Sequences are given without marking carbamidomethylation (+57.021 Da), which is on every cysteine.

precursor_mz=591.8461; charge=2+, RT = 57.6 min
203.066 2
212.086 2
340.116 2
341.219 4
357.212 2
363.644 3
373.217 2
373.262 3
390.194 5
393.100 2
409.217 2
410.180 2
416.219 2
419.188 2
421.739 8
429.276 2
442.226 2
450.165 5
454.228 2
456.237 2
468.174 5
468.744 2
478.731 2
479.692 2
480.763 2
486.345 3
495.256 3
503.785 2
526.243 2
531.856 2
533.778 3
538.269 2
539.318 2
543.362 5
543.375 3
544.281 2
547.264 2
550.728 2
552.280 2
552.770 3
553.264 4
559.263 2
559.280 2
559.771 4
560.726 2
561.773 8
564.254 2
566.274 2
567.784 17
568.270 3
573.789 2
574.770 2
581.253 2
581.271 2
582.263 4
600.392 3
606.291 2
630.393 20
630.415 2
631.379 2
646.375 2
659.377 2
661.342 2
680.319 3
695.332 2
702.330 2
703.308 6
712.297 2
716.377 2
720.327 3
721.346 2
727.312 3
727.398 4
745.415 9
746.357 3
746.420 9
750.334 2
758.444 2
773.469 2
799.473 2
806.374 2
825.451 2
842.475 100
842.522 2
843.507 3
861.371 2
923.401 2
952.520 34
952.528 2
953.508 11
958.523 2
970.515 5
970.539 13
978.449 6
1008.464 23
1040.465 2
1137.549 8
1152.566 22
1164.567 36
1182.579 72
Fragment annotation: 373.262 = y3, 486.345 = y4, 543.362 = y5, 630.393 = y6, 745.415 = y7, 373.217 = y7++, 842.475 = y8, 421.739 = y8++, 970.539 = y9, 341.219 = b3, 727.398 = y7-H2O, 825.451 = y8-NH3, 952.520 = y9-H2O, 953.508 = y9-NH3, 680.319 = b7-NH3, 357.212 = SGLV internal, 454.228 = IQPD internal
Ranked matches:
1. VIQPDSGLVVR (confidence 99%)
PTMs: none
Precursor error: +0.7 ppm
Intensity explained: 37%
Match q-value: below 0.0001
Source protein: Protein dop1 (dop1, Q9C0Z4)
Location: 220-230
Organism: Schizosaccharomyces pombe
Stretches of unproven order: V1-I2, V9-R11

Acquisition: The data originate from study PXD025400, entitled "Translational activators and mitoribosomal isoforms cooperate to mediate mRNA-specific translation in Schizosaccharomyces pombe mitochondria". The origin of the sample is Schizosaccharomyces pombe 927. The peptides come from proteins digested with trypsin. Acquired on timsTOF Pro.